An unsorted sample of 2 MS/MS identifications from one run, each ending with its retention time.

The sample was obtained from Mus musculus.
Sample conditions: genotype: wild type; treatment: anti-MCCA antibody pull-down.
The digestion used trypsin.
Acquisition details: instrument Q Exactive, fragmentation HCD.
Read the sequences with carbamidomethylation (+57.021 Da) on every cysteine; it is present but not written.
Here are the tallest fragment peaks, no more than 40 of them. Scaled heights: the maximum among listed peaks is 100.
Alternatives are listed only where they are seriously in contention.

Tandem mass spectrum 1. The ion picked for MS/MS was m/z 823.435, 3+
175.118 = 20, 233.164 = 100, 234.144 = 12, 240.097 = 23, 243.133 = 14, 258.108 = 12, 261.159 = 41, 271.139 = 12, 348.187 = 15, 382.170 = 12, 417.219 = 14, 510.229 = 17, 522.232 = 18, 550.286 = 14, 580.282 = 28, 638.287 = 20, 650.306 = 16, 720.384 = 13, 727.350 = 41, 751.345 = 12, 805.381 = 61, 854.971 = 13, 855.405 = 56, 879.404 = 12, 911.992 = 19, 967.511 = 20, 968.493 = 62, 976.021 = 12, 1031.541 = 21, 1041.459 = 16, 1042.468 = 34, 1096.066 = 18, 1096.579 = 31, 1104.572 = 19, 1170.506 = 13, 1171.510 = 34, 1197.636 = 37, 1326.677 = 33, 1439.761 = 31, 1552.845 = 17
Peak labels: a2 = 233.164, y7 = 968.493, y6 = 855.405, y5 = 727.350, b2 = 261.159, y9 = 1197.636, y10 = 1326.677, y11 = 1439.761, y8 = 1096.579, y4 = 580.282, int. EQ-H2O = 240.097, y16-NH3²⁺ = 1031.541, y15-NH3²⁺ = 967.511, y1 = 175.118, y14²⁺ = 911.992, y17²⁺ = 1104.572, y17-NH3²⁺ = 1096.066, y12 = 1552.845, int. LE = 243.133, y3 = 417.219, y11²⁺ = 720.384, y13²⁺ = 854.971, y15²⁺ = 976.021, int. NK(fo) = 271.139, int. EQ = 258.108
Hits:
1. FLEQQNK(fo)LLETKLQFYQNR (90%)
RT (min): 27.7

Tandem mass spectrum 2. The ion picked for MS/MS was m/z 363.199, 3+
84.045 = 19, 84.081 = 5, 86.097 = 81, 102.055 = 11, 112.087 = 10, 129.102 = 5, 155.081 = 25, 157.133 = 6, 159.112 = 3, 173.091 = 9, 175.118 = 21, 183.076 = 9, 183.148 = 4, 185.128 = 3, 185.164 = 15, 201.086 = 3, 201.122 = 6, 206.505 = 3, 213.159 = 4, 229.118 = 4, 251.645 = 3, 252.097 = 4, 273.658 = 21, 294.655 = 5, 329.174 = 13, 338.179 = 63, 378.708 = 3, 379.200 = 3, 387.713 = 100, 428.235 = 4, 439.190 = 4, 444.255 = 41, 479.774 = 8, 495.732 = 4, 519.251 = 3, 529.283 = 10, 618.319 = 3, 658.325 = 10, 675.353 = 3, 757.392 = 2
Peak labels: y6²⁺ = 387.713, immonium L/I = 86.097, y5²⁺ = 338.179, y7²⁺ = 444.255, y4²⁺ = 273.658, y1 = 175.118, immonium E-H2O = 84.045, int. LV-CO = 185.164, y5-H2O²⁺ = 329.174, a1 = 102.055, immonium R-NH3 = 112.087, y5-NH3 = 658.325, y4-NH3 = 529.283, a2 = 173.091, b2-H2O = 183.076, y8²⁺ = 479.774, int. VE-CO = 201.122, int. AL-CO = 157.133, y3-NH3 = 428.235, int. LV = 213.159, int. VE = 229.118, y6-NH3²⁺ = 379.200, y6-H2O²⁺ = 378.708, b2 = 201.086, y5 = 675.353, int. AL = 185.128, y6-NH3 = 757.392
Hits:
1. EALVETNRR (99%)
RT (min): 6.9